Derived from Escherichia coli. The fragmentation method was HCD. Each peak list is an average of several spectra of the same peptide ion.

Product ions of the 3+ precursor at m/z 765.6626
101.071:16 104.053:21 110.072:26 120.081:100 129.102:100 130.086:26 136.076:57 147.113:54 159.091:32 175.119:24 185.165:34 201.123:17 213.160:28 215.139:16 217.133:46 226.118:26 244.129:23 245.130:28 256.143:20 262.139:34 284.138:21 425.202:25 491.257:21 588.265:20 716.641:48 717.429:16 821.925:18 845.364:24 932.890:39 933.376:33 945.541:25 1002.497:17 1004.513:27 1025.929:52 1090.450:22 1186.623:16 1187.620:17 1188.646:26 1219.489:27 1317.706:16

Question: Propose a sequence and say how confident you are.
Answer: FPWDDGMKVENMEQYYDK
ID confidence: 0.99

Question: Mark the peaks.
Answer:
| m/z | ion |
|---|---|
| 147.113 | y1 |
| 262.139 | y2 |
| 425.202 | y3 |
| 588.265 | y4 |
| 845.364 | y6 |
| 1090.450 | y8 |
| 1219.489 | y9 |
| 932.890 | y15^2 |
| 1025.929 | y16^2 |
| 716.641 | y17^3 |
| 245.130 | b2 |
| 129.102 | y1-18 |
| 130.086 | y1-17 |
| 244.129 | y2-18 |
| 217.133 | a2 |
| 256.143 | PW-28 internal |
| 284.138 | PW internal |
| 101.071 | immonium Q |
| 104.053 | immonium M |
| 120.081 | immonium F |
| 136.076 | immonium Y |
| 159.091 | immonium W |
| 933.376 | y15^2+i |